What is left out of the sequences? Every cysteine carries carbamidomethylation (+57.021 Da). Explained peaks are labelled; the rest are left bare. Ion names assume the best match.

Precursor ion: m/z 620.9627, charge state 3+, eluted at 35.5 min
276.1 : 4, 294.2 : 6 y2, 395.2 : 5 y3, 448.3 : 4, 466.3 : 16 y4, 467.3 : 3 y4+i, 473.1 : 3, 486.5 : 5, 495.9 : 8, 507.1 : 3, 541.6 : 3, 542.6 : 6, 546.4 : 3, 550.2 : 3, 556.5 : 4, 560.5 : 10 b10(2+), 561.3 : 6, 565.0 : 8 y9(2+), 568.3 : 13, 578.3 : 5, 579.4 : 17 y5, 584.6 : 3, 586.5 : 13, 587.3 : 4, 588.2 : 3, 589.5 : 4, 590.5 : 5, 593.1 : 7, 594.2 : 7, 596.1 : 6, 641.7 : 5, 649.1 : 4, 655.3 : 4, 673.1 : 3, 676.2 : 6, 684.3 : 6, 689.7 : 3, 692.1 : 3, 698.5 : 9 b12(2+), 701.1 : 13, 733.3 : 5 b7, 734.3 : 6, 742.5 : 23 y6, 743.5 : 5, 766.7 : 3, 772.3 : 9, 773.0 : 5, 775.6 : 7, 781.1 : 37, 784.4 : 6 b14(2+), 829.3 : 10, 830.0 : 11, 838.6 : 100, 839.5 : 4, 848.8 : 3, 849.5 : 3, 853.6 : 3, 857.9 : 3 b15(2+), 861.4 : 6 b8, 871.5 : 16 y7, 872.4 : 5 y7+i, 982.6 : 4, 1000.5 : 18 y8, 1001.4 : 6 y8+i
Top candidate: LMMGDQGKEEYIATFK
Conf.: 99%
Modified residues: none; Calculated mass: 1859.8798 Da; Precursor mass error: -7.2 ppm; Matched intensity: 30%; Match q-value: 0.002; Organism: Rattus norvegicus; Neutral mass: 1859.866 Da; Specificity: one end was not made by the enzyme; Order taken from the database: L1-G7

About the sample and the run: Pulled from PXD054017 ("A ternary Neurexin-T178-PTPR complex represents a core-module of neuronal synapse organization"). The study's record names Mus musculus and Rattus norvegicus. Experimental condition: material: brain membrane fraction; treatment: affinity purification with anti-NRX1-3; method: Orbitrap Elite, CID top10. Digest: trypsin. Fragment ions were generated by CID. The fragment scans are low resolution (about ±0.5 m/z).